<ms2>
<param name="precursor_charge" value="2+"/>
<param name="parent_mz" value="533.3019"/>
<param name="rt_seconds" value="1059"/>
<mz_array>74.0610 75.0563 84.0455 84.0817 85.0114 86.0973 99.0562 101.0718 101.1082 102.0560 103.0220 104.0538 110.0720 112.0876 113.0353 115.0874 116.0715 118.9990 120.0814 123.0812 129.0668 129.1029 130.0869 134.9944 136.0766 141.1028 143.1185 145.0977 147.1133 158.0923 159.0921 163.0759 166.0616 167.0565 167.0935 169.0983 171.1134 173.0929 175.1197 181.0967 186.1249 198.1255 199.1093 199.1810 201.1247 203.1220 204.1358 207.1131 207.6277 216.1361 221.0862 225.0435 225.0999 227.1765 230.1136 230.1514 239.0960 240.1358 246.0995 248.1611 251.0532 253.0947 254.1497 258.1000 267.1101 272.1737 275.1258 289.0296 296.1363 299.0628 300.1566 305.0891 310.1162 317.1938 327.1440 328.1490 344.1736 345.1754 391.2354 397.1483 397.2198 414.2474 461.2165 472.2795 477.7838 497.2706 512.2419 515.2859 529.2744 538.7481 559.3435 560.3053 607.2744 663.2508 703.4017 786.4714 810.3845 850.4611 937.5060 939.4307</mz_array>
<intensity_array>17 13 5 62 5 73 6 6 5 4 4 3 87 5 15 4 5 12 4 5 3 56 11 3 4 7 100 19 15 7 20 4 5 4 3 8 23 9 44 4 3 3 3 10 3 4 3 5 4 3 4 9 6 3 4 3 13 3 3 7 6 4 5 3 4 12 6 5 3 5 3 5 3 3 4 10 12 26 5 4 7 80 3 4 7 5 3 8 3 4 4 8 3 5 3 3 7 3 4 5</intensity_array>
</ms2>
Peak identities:
- y1 +K, 147.1133
- y2 +T, 248.1611
- y5 +PTI, 559.3435
- y7 +GS, 703.4017
- y8 +F, 850.4611
- y9 +S, 937.5060
- b2 +KS, 216.1361
- y1-H2O, 129.1029
- y1-NH3, 130.0869
- y2-H2O, 230.1514
- b2-H2O, 198.1255
- b2-NH3, 199.1093
- b7-H2O(2+), 344.1736
- a1, 101.1082
- imm. T, 74.0610
- imm. K-NH3, 84.0817
- imm. L/I, 86.0973
- imm. F, 120.0814
Ranked matches:
1) KSFGSPTITK | leaning
Neutral mass: 1064.589 Da

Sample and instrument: The study covers Candidatus Kuenenia stuttgartensis and Candidatus Brocadia sapporoensis. Experimental condition: material: enrichment culture biomass. Cleaved with trypsin. The fragmentation method was HCD, and the measurements were made on Q Exactive.